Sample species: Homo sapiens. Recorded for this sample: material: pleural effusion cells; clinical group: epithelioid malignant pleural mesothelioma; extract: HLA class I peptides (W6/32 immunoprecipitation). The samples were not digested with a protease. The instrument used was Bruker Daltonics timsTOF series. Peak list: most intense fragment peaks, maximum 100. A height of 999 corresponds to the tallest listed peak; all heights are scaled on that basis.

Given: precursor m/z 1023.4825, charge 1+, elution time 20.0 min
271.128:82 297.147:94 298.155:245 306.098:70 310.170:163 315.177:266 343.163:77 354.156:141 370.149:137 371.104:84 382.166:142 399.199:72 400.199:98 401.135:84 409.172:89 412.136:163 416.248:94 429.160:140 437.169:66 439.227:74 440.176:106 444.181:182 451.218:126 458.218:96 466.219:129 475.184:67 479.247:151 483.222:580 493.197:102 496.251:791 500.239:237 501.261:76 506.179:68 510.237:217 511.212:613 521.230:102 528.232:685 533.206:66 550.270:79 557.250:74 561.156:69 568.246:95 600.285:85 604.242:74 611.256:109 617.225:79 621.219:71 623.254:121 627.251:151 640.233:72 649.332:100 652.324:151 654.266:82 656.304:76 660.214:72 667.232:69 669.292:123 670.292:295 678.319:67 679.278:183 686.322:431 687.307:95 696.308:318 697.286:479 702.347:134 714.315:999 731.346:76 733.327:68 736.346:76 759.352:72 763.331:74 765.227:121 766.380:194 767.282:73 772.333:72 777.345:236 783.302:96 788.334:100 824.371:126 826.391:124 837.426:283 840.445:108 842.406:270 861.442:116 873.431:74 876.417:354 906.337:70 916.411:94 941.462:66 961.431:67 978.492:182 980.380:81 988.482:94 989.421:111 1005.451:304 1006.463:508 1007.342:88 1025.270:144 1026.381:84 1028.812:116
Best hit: GEANGVWKY, 99%
Calculated mass: 1022.4821 Da
From protein: Transmembrane protein 214 (TMEM214, Q6NUQ4)
Position in protein: 39-47
Taxon: Homo sapiens
Stretches of unproven order: G1-E2
Ion assignments: 310.170 y2, 412.136 b5-NH3, 429.160 b5, 496.251 y3, 500.239 a6, 510.237 b6-H2O, 511.212 b6-NH3, 528.232 b6, 652.324 y5, 686.322 a7, 696.308 b7-H2O, 697.286 b7-NH3, 714.315 b7, 766.380 y6, 824.371 b8-H2O, 837.426 y7, 842.406 b8, 1005.451 precursor-H2O, 1006.463 precursor-NH3